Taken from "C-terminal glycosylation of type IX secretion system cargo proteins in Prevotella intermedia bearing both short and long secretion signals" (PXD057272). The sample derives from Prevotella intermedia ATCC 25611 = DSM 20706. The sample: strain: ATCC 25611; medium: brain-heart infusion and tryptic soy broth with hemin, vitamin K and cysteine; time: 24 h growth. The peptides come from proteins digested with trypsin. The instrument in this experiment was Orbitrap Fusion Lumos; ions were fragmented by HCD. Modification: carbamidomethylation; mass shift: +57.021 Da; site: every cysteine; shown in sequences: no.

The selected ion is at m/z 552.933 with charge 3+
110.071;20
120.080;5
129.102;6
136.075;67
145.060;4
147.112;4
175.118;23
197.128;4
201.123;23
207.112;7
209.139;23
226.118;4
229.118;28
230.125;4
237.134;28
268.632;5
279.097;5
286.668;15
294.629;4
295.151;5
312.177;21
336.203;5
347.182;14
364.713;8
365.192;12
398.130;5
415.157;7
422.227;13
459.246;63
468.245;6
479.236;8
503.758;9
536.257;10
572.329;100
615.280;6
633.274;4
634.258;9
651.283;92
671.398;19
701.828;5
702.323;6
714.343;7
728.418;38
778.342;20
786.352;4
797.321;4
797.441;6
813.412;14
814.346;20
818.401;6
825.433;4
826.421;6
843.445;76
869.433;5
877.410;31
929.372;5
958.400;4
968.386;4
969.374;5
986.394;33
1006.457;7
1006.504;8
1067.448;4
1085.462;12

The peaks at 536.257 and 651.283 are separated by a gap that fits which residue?
Observed 115.026, residue mass 115.027, matched to aspartate (D).

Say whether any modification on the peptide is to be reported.
Yes. Reportable: deamidation on N8.

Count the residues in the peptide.
14 amino acid residues.

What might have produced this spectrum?
1. HVQNGDYN(+0.98)GVLFHR (99%)

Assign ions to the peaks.
572.329  y4+
651.283  b6+
843.445  y7+
136.075  imm Y
459.246  y3+
728.418  y6+
986.394  b9+
237.134  b2+
175.118  y1+
209.139  a2+
312.177  y2+
814.346  b7+
110.071  imm H
671.398  y5+
286.668  y4++
347.182  b3-H2O+
422.227  y7++
365.192  b3+
1085.462  b10+
536.257  b5+
503.758  y8++
634.258  b6-NH3+
364.713  y6++
1006.504  y8+
479.236  b4+
415.157  internal-QNGD
826.421  y7-NH3+
702.323  y12-NH3++
268.632  b5++
969.374  b9-NH3+
120.080  imm F
279.097  internal-DY
336.203  y5++
929.372  b8+
701.828  y12-H2O++
295.151  y2-NH3+
786.352  a7+
230.125  y3++
1067.448  b10-H2O+
633.274  b6-H2O+
797.321  b7-NH3+
968.386  b9-H2O+
958.400  a9+

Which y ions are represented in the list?
y1, y2, y3, y4, y5, y6, y7 and y8.

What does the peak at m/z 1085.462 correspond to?
The ion observed at m/z 1085.462 is b10+. It represents the first 10 residues (HVQNGDYNGV), charge 1+.

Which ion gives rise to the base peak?
The signal at m/z 572.329 is annotated y4+: the last 4 residues (LFHR), charge 1+.